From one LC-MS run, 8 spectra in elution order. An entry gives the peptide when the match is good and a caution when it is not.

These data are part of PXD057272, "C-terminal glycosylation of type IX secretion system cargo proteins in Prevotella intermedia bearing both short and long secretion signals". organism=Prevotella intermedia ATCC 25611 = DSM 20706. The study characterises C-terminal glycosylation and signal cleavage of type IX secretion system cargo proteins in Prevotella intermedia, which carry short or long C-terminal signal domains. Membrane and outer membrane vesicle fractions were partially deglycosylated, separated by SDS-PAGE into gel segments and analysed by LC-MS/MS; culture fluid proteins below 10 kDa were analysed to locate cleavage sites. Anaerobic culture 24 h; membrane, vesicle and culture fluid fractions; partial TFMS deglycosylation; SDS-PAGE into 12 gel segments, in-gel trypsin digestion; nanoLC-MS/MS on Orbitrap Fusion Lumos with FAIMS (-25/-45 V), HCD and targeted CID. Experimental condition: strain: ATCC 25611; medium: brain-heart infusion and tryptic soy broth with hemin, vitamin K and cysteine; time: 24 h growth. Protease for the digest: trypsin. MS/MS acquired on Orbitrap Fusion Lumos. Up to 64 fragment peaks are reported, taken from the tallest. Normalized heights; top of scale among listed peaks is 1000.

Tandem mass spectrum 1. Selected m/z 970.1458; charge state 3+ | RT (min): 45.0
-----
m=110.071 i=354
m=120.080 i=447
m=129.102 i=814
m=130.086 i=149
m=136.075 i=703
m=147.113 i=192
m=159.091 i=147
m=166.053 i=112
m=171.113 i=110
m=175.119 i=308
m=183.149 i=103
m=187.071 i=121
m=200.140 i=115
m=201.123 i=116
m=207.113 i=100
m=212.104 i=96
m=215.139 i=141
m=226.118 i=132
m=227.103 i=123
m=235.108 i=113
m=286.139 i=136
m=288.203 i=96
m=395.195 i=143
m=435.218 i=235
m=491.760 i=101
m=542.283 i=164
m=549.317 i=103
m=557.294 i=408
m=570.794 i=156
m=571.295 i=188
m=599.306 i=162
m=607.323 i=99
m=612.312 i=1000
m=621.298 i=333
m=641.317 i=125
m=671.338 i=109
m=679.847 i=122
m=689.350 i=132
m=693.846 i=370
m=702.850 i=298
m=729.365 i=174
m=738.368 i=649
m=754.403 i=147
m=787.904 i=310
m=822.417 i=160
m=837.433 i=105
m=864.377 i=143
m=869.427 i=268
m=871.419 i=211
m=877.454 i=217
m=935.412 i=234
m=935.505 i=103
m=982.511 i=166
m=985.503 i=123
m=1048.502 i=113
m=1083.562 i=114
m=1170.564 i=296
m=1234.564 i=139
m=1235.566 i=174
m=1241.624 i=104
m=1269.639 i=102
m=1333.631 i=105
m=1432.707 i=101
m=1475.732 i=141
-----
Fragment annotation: 147.113 (y1+); 395.195 (y3+); 621.298 (y5+); 864.377 (y7+); 935.412 (y8+); 1048.502 (y9+); 1234.564 (y11+); 1333.631 (y12+); 1432.707 (y13+); 641.317 (b5+); 754.403 (b6+); 869.427 (b7+); 435.218 (b7++); 982.511 (b8+); 491.760 (b8++); 1083.562 (b9+); 542.283 (b9++); 570.794 (b10++); 1241.624 (b11+); 702.850 (b12++); 1475.732 (b13+); 738.368 (b13++); 787.904 (b14++); 837.433 (b15++); 129.102 (y1-H2O+); 130.086 (y1-NH3+); 557.294 (y5-CH4SO+); 671.338 (y6-CH4SO+); 871.419 (y8-CH4SO+); 1170.564 (y11-CH4SO+); 1269.639 (y12-CH4SO+); 612.312 (b11-H2O++); 693.846 (b12-H2O++); 729.365 (b13-H2O++); 171.113 (int AV); 187.071 (int GE); 207.113 (int YA-CO); 212.104 (int NP); 215.139 (int LT); 227.103 (int PE); 235.108 (int YA); 286.139 (int VGE); 110.071 (H immonium); 120.080 (F immonium); 136.075 (Y immonium); 571.295 (b10++ isotope); 1235.566 (y11+ isotope)
Call: AFREHIDLTGTYAVVGEIAENPETM(ox)K selected as M+1, probability 98%
PTMs: oxidation on M25
Calculated monoisotopic mass: 2906.4120 Da
Order taken from the database: A1-H5, G16-E17, E20-N21, P22-E23, T24-M25

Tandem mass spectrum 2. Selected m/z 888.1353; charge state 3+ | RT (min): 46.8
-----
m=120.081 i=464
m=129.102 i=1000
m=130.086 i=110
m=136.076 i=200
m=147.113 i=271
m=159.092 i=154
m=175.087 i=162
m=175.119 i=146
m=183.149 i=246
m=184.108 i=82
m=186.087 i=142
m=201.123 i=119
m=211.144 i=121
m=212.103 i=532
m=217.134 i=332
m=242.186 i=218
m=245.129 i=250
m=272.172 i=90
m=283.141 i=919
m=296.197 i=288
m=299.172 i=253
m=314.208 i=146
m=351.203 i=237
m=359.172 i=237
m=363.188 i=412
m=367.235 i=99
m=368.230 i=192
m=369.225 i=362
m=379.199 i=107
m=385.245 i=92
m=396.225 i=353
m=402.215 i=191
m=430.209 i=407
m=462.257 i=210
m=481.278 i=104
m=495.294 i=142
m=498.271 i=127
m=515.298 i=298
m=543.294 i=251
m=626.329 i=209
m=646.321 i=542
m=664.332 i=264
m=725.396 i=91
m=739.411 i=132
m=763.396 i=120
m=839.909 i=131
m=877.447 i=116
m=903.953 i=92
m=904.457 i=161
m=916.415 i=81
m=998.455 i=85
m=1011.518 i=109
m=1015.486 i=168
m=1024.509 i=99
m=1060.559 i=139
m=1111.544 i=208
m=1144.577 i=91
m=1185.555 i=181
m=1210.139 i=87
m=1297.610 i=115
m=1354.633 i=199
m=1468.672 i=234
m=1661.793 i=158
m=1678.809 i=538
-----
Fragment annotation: 147.113 (y1+); 363.188 (y3+); 462.257 (y4+); 664.332 (y5+); 763.396 (y6+); 877.447 (y7+); 1024.509 (y8+); 1111.544 (y9+); 1297.610 (y11+); 1354.633 (y12+); 1468.672 (y13+); 1678.809 (y15+); 839.909 (y15++); 903.953 (y16++); 1060.559 (y19++); 245.129 (b2+); 359.172 (b3+); 430.209 (b4+); 543.294 (b5+); 129.102 (y1-H2O+); 130.086 (y1-NH3+); 646.321 (y5-H2O+); 1661.793 (y15-NH3+); 725.396 (b7-H2O+); 217.134 (a2+); 402.215 (a4+); 515.298 (a5+); 183.149 (int PI-CO); 184.108 (int PN-CO); 186.087 (int NA); 201.123 (int VT); 211.144 (int PI); 212.103 (int PN); 242.186 (int IK); 283.141 (int PNA); 296.197 (int IVT-H2O); 299.172 (int NAI); 314.208 (int IVT); 385.245 (int AIVT); 396.225 (int PNAI); 495.294 (int PNAIV); 120.081 (F immonium); 159.092 (W immonium); 904.457 (y16++ isotope)
Call: FPNAIVTIKPINGGESFNVW(ox)VSEK, probability 90%
PTMs: oxidation on W20
Calculated monoisotopic mass: 2661.3803 Da
Order taken from the database: F1-P2, V6-I8, P10-I11, G14-E15, S22-E23

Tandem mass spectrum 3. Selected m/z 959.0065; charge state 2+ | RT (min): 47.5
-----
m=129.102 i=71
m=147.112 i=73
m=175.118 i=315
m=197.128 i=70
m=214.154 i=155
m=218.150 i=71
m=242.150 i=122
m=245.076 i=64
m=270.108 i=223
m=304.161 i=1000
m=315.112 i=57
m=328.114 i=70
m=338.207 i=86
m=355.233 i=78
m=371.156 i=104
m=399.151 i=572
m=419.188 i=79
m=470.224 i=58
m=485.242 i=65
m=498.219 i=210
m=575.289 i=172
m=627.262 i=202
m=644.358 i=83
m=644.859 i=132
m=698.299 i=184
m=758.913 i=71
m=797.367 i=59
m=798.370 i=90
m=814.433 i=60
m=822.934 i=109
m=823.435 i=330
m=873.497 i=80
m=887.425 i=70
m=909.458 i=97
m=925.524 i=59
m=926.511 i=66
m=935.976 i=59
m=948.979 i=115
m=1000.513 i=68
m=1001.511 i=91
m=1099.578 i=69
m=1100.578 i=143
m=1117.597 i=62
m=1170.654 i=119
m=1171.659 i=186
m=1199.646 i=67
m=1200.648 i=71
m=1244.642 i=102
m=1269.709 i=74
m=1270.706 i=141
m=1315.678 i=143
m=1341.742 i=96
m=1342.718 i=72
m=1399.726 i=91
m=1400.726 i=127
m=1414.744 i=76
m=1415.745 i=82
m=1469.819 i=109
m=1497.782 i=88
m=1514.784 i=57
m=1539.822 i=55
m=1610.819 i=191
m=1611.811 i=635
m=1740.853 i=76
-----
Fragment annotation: 147.112 (y1+); 218.150 (y2+); 925.524 (y7+); 1244.642 (y10+); 1315.678 (y11+); 1414.744 (y12+); 242.150 (b2+); 355.233 (b3+); 129.102 (y1-H2O+); 1497.782 (y13-CH4SO+); 338.207 (b3-NH3+); 485.242 (b4-NH3+); 214.154 (a2+); 926.511 (parent-CH4SO++); 1415.745 (y12+ isotope)
Call: QLLM(ox)VAGFDRYFQIAK selected as M+1, probability 90%
PTMs: oxidation on M4
Calculated monoisotopic mass: 1915.0026 Da
Order taken from the database: Q1-L2, G7-D9, R10-I14

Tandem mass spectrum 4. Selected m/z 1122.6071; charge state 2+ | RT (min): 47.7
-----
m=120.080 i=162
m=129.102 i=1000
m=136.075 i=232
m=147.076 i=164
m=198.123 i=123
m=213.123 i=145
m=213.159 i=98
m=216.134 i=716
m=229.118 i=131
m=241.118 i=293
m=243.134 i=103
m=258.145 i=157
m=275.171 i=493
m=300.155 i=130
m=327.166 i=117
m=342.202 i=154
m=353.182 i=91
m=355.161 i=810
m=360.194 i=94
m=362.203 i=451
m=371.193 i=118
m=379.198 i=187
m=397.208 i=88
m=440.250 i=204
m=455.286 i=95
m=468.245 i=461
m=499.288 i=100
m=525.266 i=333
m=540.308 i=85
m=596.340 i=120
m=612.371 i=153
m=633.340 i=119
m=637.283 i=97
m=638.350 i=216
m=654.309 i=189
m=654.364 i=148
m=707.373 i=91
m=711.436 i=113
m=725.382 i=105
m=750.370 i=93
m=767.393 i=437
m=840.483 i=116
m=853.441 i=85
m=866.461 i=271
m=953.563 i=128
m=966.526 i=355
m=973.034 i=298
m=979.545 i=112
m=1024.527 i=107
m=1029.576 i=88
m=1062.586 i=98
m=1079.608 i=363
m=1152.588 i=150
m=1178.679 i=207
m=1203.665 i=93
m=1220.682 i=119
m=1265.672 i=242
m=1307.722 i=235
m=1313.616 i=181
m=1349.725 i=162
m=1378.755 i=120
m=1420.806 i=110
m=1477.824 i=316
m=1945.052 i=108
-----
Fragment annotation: 147.076 (y1+); 275.171 (y2+); 362.203 (y3+); 525.266 (y4+); 638.350 (y5+); 866.461 (y7+); 979.545 (y8+); 1220.682 (y10+); 1349.725 (y11+); 1945.052 (y16+); 973.034 (y16++); 1029.576 (y17++); 300.155 (b3+); 397.208 (b4+); 654.309 (b6+); 767.393 (b7+); 1024.527 (b9+); 1152.588 (b10+); 1265.672 (b11+); 633.340 (b11++); 1378.755 (b12+); 1477.824 (b13+); 258.145 (y2-NH3+); 1203.665 (y10-NH3+); 379.198 (b4-H2O+); 637.283 (b6-NH3+); 750.370 (b7-NH3+); 198.123 (int SK-H2O); 213.123 (int PE(me)-CO); 213.159 (int IV); 216.134 (int SK); 229.118 (int DI); 241.118 (int PE(me)); 243.134 (int EL); 342.202 (int IVE); 353.182 (int E(me)NI-H2O); 355.161 (int PE(me)N); 371.193 (int E(me)NI); 455.286 (int LIVE); 468.245 (int IPE(me)N); 499.288 (int E(me)NIK); 596.340 (int PE(me)NIK); 725.382 (int PE(me)NIKE); 136.075 (Y immonium)
Call: ADIPE(me)NIKEQLIVELYSKQ, probability 90%
PTMs: methylation on E5
Calculated monoisotopic mass: 2243.2049 Da
Order taken from the database: A1-D2, E5-N6

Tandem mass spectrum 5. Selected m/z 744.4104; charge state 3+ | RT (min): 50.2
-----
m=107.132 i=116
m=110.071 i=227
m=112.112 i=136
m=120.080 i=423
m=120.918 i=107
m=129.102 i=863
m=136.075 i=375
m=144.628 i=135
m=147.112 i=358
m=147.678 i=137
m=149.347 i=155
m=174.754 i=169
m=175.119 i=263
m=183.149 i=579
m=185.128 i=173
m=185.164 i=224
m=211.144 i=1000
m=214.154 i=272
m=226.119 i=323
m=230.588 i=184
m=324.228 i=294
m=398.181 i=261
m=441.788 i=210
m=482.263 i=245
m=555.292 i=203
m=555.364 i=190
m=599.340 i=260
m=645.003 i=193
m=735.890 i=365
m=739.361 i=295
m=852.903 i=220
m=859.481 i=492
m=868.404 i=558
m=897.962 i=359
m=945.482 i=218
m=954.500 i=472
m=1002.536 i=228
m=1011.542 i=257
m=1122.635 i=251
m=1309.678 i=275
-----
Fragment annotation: 147.112 (y1+); 482.263 (y4+); 739.361 (y6+); 868.404 (y7+); 555.292 (y9++); 897.962 (y15++); 954.500 (y16++); 211.144 (b2+); 324.228 (b3+); 1122.635 (b10+); 129.102 (y1-H2O+); 1002.536 (y17-NH3++); 112.112 (a1+); 183.149 (a2+); 185.128 (int AL); 120.080 (F immonium)
Call: (+26)-IALLDKEIAELKEQETSFK, probability 80%

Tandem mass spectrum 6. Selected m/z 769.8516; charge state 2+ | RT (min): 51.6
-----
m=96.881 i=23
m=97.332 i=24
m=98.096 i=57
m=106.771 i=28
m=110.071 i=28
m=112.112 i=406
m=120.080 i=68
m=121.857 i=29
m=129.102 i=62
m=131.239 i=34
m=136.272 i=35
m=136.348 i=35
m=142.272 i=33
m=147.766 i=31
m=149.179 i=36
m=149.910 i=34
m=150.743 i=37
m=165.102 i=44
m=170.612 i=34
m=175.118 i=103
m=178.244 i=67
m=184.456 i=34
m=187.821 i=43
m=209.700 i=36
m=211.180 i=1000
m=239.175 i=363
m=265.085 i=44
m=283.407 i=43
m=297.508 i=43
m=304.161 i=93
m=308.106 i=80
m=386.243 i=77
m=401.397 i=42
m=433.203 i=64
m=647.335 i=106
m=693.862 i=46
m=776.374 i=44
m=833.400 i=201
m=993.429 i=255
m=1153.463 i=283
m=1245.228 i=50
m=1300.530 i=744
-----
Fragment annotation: 175.118 (y1+); 304.161 (y2+); 433.203 (y3+); 647.335 (y5+); 776.374 (y6+); 833.400 (y7+); 1153.463 (y9+); 1300.530 (y10+); 239.175 (b2+); 386.243 (b3+); 98.096 (a1+); 211.180 (a2+); 308.106 (int FC(cam)); 120.080 (F immonium)
Call: (+26)-VIFC(cam)C(cam)GETLEER, probability 80%

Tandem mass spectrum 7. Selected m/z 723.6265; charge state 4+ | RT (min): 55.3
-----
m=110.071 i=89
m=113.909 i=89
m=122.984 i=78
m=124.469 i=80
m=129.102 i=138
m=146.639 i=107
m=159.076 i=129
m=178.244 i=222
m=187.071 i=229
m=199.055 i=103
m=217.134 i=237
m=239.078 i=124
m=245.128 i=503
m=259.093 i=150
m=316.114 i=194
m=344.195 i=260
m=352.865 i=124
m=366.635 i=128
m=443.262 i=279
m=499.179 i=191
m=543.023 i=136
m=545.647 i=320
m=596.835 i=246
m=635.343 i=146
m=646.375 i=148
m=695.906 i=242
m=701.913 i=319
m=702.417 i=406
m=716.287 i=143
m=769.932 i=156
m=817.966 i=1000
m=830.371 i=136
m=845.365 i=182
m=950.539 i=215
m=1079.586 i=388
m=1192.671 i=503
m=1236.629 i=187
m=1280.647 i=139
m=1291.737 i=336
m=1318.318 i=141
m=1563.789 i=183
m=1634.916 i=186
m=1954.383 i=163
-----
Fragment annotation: 950.539 (y7+); 1079.586 (y8+); 1192.671 (y9+); 596.835 (y9++); 1291.737 (y10+); 646.375 (y10++); 695.906 (y11++); 1634.916 (y13+); 817.966 (y13++); 545.647 (y13+++); 716.287 (b7+); 344.195 (y5-NH3++); 499.179 (b5-H2O+); 159.076 (int GE-CO); 187.071 (int GE); 217.134 (int PF-CO); 245.128 (int PF); 259.093 (int EE); 316.114 (int GEE); 443.262 (int PFVV)
Call: EDGSQAQLGEELPFVVIEFVK(cam)DTKR, probability 20% / EDGSQAQLGEELPFVVIEFVKDTK(cam)R, probability 20%
The site of the modification is ambiguous.

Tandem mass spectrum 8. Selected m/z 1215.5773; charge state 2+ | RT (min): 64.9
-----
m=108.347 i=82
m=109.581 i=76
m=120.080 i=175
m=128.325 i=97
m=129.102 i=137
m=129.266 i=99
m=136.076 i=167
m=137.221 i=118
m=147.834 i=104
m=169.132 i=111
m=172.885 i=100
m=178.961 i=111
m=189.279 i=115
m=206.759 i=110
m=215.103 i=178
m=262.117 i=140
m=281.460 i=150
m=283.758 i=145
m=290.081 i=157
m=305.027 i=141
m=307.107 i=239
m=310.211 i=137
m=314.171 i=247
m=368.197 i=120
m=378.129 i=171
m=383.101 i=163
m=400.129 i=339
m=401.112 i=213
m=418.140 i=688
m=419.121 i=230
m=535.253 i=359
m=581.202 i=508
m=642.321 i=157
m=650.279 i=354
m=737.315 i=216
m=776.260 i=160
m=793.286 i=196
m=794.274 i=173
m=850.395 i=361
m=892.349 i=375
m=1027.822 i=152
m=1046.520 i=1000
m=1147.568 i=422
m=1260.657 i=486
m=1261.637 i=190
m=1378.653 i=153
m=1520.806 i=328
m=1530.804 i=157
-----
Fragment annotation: 535.253 (y4+); 650.279 (y5+); 737.315 (y6+); 850.395 (y7+); 1046.520 (y9+); 1147.568 (y10+); 1260.657 (y11+); 1520.806 (y13+); 290.081 (b2+); 418.140 (b3+); 581.202 (b4+); 129.102 (y1-H2O+); 400.129 (b3-H2O+); 401.112 (b3-NH3+); 793.286 (b6-H2O+); 794.274 (b6-NH3+); 892.349 (b7-H2O+); 310.211 (int PVL); 120.080 (F immonium); 136.076 (Y immonium)
Call: (fo)-M(ox)NQYETVFILTPVLSDEQMK, probability 80%